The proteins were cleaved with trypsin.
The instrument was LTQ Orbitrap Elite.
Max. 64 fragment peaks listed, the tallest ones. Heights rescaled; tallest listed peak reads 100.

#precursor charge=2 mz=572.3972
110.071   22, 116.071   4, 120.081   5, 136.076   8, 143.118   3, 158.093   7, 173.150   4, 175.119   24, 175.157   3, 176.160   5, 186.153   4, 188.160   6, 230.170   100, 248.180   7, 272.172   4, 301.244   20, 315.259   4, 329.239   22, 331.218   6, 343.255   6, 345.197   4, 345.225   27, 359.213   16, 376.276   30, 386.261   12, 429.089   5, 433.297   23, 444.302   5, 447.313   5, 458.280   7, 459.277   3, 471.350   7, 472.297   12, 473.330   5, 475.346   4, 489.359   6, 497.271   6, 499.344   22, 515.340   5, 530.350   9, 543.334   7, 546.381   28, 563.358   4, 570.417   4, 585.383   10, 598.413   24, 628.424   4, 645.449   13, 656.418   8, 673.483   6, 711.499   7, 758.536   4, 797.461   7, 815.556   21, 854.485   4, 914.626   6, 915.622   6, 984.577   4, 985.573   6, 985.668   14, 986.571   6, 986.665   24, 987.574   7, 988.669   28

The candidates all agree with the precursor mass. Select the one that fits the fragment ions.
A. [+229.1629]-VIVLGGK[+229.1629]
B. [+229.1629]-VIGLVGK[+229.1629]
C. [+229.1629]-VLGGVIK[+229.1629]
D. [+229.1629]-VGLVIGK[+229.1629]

D - [+229.1629]-VGLVIGK[+229.1629].

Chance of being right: 0.99
Peak annotations: 230.170: intact tag, 301.244: a1, 329.239: b1, 376.276: y1, 386.261: b2, 433.297: y2, 471.350: a3, 499.344: b3, 546.381: y3, 570.417: a4, 598.413: b4, 628.424: y4-NH3, 645.449: y4, 711.499: b5, 758.536: y5, 815.556: y6